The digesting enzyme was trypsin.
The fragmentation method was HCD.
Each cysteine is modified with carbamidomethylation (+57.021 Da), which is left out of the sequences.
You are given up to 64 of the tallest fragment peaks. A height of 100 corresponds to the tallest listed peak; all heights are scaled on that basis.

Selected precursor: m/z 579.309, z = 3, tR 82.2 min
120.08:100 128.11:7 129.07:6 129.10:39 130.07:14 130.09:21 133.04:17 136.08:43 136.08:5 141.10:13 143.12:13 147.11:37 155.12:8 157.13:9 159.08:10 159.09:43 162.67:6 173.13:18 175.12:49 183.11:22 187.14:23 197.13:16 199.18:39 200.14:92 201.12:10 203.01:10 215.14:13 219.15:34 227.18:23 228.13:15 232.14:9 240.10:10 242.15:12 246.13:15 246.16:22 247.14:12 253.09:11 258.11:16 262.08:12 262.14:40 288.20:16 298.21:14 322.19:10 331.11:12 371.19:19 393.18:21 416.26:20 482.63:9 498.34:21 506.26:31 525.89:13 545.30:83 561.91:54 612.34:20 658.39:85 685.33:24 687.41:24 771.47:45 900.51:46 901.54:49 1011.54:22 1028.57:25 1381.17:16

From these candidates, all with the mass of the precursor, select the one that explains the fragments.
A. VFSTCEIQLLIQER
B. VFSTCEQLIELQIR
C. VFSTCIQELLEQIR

Choice C (VFSTCIQELLEQIR). Matched b and y ions stand at 5 for A, 6 for B and 9 for C.

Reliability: 0.99
Ion assignments:
* 120.08 = F immonium
* 658.39 = y_5
* 545.30 = y_4
* 175.12 = y_1
* 900.51 = y_7
* 771.47 = y_6
* 219.15 = a_2
* 1028.57 = y_8
* 1011.54 = y_8-NH3
* 416.26 = y_3
* 371.19 = IQE internal
* 133.04 = C(cam) immonium
* 288.20 = y_2
* 247.14 = b_2